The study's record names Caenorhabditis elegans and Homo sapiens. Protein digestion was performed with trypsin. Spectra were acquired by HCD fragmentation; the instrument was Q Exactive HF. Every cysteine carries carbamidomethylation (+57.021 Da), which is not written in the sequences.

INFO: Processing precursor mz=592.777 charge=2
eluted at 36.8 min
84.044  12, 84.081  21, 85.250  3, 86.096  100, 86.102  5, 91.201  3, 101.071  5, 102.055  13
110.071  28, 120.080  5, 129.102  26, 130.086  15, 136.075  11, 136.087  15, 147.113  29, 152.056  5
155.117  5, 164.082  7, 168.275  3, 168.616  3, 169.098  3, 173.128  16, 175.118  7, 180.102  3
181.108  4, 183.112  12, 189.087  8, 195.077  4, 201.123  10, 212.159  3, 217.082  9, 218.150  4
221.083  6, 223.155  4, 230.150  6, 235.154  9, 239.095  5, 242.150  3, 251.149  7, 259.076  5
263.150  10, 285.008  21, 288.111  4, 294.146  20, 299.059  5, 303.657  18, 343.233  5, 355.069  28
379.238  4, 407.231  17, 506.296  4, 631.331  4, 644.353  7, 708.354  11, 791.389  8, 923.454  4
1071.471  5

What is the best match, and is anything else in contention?
LSEM(ox)DSVLM(ox)K
Probability correct: 0.99
Lower-ranked matches: -

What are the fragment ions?
E-H2O immonium (84.044), K-NH3 immonium (84.081), L/I immonium (86.096), E immonium (102.055), y1-H2O (129.102), y1-NH3 (130.086), y1 (147.113), a2 (173.128), b2-H2O (183.112), b2 (201.123), y2-CH4SO (230.150), y2 (294.146), y3-CH4SO (343.233), y3 (407.231), y4 (506.296), y6 (708.354), y7-CH4SO (791.389), y9 (1071.471)